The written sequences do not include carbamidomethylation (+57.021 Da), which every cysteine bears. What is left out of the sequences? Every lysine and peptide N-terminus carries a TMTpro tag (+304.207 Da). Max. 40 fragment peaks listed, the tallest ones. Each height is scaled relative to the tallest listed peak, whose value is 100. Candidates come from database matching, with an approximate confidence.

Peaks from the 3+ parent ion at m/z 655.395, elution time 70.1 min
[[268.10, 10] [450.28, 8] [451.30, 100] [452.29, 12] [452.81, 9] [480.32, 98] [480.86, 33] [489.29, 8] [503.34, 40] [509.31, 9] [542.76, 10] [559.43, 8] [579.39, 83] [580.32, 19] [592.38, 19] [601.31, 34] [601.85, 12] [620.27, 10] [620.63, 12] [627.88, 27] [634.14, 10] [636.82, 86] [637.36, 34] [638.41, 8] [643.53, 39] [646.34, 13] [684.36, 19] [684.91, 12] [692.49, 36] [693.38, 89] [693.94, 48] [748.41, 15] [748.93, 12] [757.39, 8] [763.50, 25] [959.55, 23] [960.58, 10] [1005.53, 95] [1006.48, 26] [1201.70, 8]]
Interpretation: LAATADGTPVALQK
Probability: 99%
Competing matches: n/a
Elemental formula: C75[13C]14H152N18[15N]4O26; Backbone bonds with an ion: 8 of 13; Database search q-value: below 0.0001; Taxon: Streptomyces formicae; Residues the ladder does not order: L1-A2, A3-D6, P9-V10
Interpreted peaks: 451.30 y(1), 579.39 y(2), 692.49 y(3), 763.50 y(4), 959.55 y(6), 480.32 y(6)²⁺, 559.43 y(8)²⁺, 489.29 b(2), 452.81 b(7)²⁺, 1005.53 b(8), 503.34 b(8)²⁺, 1201.70 b(10), 601.31 b(10)²⁺, 636.82 b(11)²⁺, 693.38 b(12)²⁺, 757.39 b(13)²⁺, 542.76 b(9)-H2O²⁺, 592.38 b(10)-H2O²⁺, 627.88 b(11)-H2O²⁺, 684.36 b(12)-H2O²⁺, 748.41 b(13)-H2O²⁺, 643.53 y(10)-H2O²⁺ or b(4)-H2O, 452.29 y(1) M+1, 580.32 y(2) M+1, 960.58 y(6) M+1, 1006.48 b(8) M+1

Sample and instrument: Sample from Streptomyces formicae. Proteins were cut into peptides with trypsin. Fragmentation: CID; instrument: Orbitrap Eclipse. Fragments were measured at unit resolution, so match them within 0.5 m/z.